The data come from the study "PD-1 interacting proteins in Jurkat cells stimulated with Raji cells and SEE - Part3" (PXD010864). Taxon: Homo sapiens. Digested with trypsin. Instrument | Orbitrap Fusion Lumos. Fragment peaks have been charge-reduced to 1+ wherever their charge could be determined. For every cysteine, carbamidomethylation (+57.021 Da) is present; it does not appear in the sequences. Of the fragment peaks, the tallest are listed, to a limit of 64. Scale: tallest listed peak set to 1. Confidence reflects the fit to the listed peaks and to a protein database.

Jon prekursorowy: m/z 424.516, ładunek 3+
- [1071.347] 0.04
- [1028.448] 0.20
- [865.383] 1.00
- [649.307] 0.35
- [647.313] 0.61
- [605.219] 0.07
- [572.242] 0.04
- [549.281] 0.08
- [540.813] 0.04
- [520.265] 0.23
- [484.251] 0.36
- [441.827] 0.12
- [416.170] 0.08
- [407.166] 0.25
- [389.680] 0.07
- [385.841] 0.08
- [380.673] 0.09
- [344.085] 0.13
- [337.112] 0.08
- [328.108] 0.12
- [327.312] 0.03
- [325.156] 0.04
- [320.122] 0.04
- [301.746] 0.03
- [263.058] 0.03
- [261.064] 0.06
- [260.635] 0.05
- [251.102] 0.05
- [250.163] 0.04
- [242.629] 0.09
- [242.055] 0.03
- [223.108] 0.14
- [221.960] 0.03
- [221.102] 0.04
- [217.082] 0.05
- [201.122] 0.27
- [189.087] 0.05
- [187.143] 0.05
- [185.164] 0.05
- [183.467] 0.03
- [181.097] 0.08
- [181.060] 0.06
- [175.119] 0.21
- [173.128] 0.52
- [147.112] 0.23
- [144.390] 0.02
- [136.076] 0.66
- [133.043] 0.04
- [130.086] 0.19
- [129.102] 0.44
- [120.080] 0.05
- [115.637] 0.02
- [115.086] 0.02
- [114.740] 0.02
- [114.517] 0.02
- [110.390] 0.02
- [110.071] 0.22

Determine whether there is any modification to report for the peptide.
Nope.

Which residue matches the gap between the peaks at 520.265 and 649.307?
The two peaks differ by 129.042; this matches glutamate (E), residue mass 129.043.

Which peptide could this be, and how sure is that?
QDYSEECGRK
Confidence in the match: 99%

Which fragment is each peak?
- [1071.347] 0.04 unassigned
- [1028.448] 0.20 y_8
- [865.383] 1.00 y_7
- [649.307] 0.35 y_5
- [647.313] 0.61 unassigned
- [605.219] 0.07 b_5-H2O
- [572.242] 0.04 y_9²⁺
- [549.281] 0.08 unassigned
- [540.813] 0.04 unassigned
- [520.265] 0.23 y_4
- [484.251] 0.36 unassigned
- [441.827] 0.12 unassigned
- [416.170] 0.08 unassigned
- [407.166] 0.25 unassigned
- [389.680] 0.07 y_6²⁺
- [385.841] 0.08 unassigned
- [380.673] 0.09 y_6-H2O²⁺
- [344.085] 0.13 unassigned
- [337.112] 0.08 unassigned
- [328.108] 0.12 unassigned
- [327.312] 0.03 unassigned
- [325.156] 0.04 y_5²⁺
- [320.122] 0.04 unassigned
- [301.746] 0.03 unassigned
- [263.058] 0.03 unassigned
- [261.064] 0.06 unassigned
- [260.635] 0.05 y_4²⁺
- [251.102] 0.05 int YS
- [250.163] 0.04 unassigned
- [242.629] 0.09 unassigned
- [242.055] 0.03 unassigned
- [223.108] 0.14 int YS-CO
- [221.960] 0.03 unassigned
- [221.102] 0.04 unassigned
- [217.082] 0.05 int SE
- [201.122] 0.27 unassigned
- [189.087] 0.05 int SE-CO
- [187.143] 0.05 unassigned
- [185.164] 0.05 unassigned
- [183.467] 0.03 unassigned
- [181.097] 0.08 unassigned
- [181.060] 0.06 unassigned
- [175.119] 0.21 unassigned
- [173.128] 0.52 unassigned
- [147.112] 0.23 y_1
- [144.390] 0.02 unassigned
- [136.076] 0.66 immonium Y
- [133.043] 0.04 immonium C(cam)
- [130.086] 0.19 y_1-NH3
- [129.102] 0.44 y_1-H2O
- [120.080] 0.05 unassigned
- [115.637] 0.02 unassigned
- [115.086] 0.02 unassigned
- [114.740] 0.02 unassigned
- [114.517] 0.02 unassigned
- [110.390] 0.02 unassigned
- [110.071] 0.22 unassigned

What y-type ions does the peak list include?
y1, y4, y5, y6, y7, y8 and y9.

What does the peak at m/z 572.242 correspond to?
The peak at m/z 572.242 is y_9²⁺: the last 9 residues (DYSEECGRK), charge 2+.

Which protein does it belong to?
Phostensin (PPP1R18, Q6NYC8), residues 270 to 279.